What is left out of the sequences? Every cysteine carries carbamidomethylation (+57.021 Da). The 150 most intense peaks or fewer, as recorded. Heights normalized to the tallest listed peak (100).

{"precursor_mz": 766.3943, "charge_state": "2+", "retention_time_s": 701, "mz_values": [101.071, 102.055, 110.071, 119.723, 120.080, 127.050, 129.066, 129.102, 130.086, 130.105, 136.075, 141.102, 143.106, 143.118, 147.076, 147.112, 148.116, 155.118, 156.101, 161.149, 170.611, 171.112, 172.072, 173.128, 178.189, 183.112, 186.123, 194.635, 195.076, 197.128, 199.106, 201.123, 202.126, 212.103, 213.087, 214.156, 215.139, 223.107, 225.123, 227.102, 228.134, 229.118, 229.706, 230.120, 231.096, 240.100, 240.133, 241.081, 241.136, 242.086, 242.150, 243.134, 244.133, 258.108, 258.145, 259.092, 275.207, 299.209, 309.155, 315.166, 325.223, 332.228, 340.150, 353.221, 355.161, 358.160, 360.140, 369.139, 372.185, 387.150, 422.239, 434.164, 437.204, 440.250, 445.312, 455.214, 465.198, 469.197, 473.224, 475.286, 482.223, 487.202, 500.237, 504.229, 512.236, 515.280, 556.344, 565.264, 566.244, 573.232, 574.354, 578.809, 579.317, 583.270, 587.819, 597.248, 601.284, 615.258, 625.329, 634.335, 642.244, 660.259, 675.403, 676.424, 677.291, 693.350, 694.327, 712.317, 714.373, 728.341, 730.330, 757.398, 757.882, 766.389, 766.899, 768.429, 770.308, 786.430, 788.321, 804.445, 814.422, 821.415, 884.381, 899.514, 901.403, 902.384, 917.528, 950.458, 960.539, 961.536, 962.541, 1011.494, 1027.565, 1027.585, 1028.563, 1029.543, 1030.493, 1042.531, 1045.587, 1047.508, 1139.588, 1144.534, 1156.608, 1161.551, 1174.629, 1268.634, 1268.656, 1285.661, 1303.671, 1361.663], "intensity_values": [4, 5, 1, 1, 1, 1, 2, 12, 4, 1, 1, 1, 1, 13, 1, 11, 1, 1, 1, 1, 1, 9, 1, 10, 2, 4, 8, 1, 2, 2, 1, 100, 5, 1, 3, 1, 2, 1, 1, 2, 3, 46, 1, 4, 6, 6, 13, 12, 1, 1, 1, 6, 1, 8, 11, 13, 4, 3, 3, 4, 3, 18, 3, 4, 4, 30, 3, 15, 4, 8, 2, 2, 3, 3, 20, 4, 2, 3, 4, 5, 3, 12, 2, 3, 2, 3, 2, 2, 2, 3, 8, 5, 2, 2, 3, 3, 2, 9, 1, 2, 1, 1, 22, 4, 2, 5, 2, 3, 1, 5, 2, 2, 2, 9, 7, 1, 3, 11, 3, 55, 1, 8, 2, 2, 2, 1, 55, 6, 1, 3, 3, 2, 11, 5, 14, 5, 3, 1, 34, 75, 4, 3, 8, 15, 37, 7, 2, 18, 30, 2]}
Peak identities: 147.112 y1 +K; 275.207 y2 +K; 332.228 y3 +G; 445.312 y4 +L; 574.354 y5 +E; 675.403 y6 +T; 804.445 y7 +E; 917.528 y8 +I; 1045.587 y9 +Q; 1174.629 y10 +E; 587.819 y10 2+; 1303.671 y11 +E; 229.118 b2 +DL; 358.160 b3 +E; 487.202 b4 +E; 615.258 b5 +Q; 728.341 b6 +I; 129.102 y1-H2O; 130.086 y1-NH3; 556.344 y5-H2O; 786.430 y7-H2O; 899.514 y8-H2O; 1027.585 y9-H2O; 1028.563 y9-NH3; 1156.608 y10-H2O; 578.809 y10-H2O 2+; 1285.661 y11-H2O; 340.150 b3-H2O; 469.197 b4-H2O; 597.248 b5-H2O; 201.123 a2; 757.882 parent-NH3 2+; 766.389 parent 2+; 143.118 int LG-CO; 171.112 int LG; 186.123 int GK; 213.087 int ET-H2O; 214.156 int QI-CO; 215.139 int LE-CO; 225.123 int LE-H2O; 231.096 int ET; 241.081 int EE-H2O; 242.150 int QI; 243.134 int LE; 258.108 int EQ; 259.092 int EE; 299.209 int LGK; 360.140 int ETE; 369.139 int EEQ-H2O; 387.150 int EEQ; 473.224 int IETE; 500.237 int LEEQ; 101.071 immonium Q; 102.055 immonium E; 130.105 y1-H2O 13C; 148.116 y1 13C; 202.126 a2 13C; 230.120 b2 13C; 242.086 int EE-H2O 13C
Shortlist: {"DLEEQIETELGKK": 0.99}
PTMs: none | Backbone bonds with an ion: 11 of 12 | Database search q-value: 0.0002

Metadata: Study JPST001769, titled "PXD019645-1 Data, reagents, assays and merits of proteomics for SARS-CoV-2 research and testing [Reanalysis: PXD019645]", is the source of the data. Protein digestion was performed with trypsin. The peptides were measured on Orbitrap Fusion Lumos.